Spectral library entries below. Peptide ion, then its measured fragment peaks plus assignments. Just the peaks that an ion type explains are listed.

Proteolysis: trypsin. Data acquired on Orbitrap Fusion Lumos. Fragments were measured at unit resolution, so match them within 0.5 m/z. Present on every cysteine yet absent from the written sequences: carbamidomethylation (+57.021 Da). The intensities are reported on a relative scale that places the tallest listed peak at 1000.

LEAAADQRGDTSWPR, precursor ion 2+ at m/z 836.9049
255.25/73 "y2-NH3";
272.19/59 "y2";
543.00/83 "y9-H2O++";
551.97/1000 "y9++";
646.37/414 "y5";
680.53/93 "y12++";
716.04/333 "y13++";
818.44/193 "y7";
828.15/320 "parent-H2O++";
855.49/48 "b8";
974.55/58 "y8";
1027.62/395 "b10";
1200.64/69 "y10-NH3";
1215.65/87 "b12";
1271.65/93 "y11-NH3";
1342.77/58 "y12-NH3";
1373.79/103 "a13";
1401.77/228 "b13";
1413.77/76 "y13-NH3"
Est. probability: 0.99

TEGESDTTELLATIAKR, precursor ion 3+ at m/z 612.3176
203.12/170 "a2";
231.16/135 "b2";
288.14/46 "b3";
374.30/53 "y3";
399.25/48 "b4-H2O";
417.24/61 "b4";
558.53/79 "y10++";
588.41/152 "y5";
609.04/131 "y11++";
659.43/298 "y6";
710.22/302 "y13++";
772.55/296 "y7";
773.49/47 "y7 isotope";
774.55/123 "y14++";
794.05/100 "y15-H2O++";
803.16/1000 "y15++";
867.62/101 "y16++ or y8-H2O";
885.60/161 "y8";
932.41/63 "b9-H2O";
1014.69/136 "y9";
1115.71/118 "y10"
Est. probability: 0.99

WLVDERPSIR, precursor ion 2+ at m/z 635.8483
175.19/135 "y1";
272.26/183 "a2";
300.28/124 "b2";
314.77/123 "y5++";
379.42/1000 "y6++";
472.35/196 "y4";
486.37/95 "y8++ or a4";
514.39/60 "b4";
543.03/98 "y9++";
611.42/80 "y5-NH3";
626.78/150 "parent-H2O++";
643.31/44 "b5";
740.43/96 "y6-NH3";
757.48/106 "y6";
771.45/42 "a6";
799.45/134 "b6";
855.45/250 "y7-NH3";
872.46/74 "y7";
954.52/386 "y8-NH3";
971.57/120 "y8";
983.61/49 "b8";
1067.63/234 "y9-NH3";
1068.64/81 "y9-NH3 isotope";
1096.61/234 "b9"
Est. probability: 0.99